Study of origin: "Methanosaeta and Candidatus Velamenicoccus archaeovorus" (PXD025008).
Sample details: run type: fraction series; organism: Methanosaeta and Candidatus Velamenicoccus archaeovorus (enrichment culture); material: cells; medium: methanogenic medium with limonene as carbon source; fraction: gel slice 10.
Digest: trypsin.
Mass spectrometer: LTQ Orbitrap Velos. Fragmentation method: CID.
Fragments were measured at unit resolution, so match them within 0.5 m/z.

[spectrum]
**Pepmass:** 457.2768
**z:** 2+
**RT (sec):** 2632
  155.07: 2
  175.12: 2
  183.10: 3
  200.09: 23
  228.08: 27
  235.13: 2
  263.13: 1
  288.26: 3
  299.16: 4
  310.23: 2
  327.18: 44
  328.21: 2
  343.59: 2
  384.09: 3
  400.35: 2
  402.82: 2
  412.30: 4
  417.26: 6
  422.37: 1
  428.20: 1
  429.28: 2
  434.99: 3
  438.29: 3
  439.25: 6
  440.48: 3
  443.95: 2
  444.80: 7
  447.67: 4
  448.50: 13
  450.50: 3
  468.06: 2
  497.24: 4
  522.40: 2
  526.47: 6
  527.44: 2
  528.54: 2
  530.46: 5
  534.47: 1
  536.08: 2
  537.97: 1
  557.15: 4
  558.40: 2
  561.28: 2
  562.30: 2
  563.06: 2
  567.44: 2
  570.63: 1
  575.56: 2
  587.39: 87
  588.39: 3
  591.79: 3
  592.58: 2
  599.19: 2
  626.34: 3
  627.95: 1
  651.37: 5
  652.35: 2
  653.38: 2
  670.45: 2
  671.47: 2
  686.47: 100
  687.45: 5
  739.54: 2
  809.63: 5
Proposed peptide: NLVGLEIR
Confidence in the match: 0.99
Elemental formula: C40H72N12O12; Theoretical neutral mass: 912.5393 Da; Matched intensity: 73%; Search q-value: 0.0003
Fragment annotation: 200.09 = a2 | 228.08 = b2 | 288.26 = y2 | 299.16 = a3 | 327.18 = b3 | 417.26 = y3 | 448.50 = parent-H2O^2 | 497.24 = b5 | 530.46 = y4 | 587.39 = y5 | 588.39 = y5 13C | 626.34 = b6 | 686.47 = y6 | 687.45 = y6 13C